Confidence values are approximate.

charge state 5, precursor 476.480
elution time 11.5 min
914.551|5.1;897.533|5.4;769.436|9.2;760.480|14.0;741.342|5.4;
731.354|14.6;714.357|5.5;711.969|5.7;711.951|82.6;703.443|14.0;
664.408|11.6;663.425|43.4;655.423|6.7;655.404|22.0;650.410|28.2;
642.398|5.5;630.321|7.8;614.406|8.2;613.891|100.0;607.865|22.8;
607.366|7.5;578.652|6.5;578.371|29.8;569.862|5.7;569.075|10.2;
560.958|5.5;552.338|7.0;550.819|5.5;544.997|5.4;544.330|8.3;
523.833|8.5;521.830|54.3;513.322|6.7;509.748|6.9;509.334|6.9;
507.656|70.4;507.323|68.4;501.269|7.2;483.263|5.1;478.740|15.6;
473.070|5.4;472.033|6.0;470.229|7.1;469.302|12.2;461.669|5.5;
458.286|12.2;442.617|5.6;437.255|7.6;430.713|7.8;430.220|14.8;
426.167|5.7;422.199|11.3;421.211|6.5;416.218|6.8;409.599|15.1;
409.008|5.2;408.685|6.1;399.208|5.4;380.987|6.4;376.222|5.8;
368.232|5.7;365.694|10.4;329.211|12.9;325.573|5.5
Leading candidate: DKKEETQPPVALKKEGIRRVG, very strong
Molecular formula: C103H180N32O32; Matched intensity: 67%; Bonds covered: 11 of 20; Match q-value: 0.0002; Neutral mass: 2377.364 Da; Residues the ladder does not order: D1-E4, K14-E15, G16-G21
Marked peaks: {"329.211": "y6²⁺", "409.599": "y11³⁺", "421.211": "b7-H2O²⁺", "430.220": "b7²⁺", "442.617": "y12³⁺", "469.302": "y4-H2O", "470.229": "b8-NH3²⁺", "473.070": "p-NH3⁵⁺", "478.740": "b8²⁺", "483.263": "b4-H2O", "501.269": "b4", "507.323": "y14³⁺", "507.656": "y14³⁺+i", "513.322": "y9-NH3²⁺", "521.830": "y9²⁺", "569.862": "y10-NH3²⁺", "578.371": "y10²⁺", "613.891": "y11²⁺", "630.321": "b5", "663.425": "y12²⁺", "703.443": "y13-NH3²⁺", "711.951": "y13²⁺", "731.354": "b6", "760.480": "y14²⁺", "769.436": "y7-NH3", "897.533": "y8-NH3", "914.551": "y8"}

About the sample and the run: Material from Mus musculus was analysed. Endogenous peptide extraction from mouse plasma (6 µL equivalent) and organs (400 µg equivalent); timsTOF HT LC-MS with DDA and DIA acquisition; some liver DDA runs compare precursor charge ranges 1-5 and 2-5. Experimental condition: material: liver; extract: endogenous peptide extract. These are peptides measured without any protease digest. The experiment used timsTOF HT as its mass spectrometer.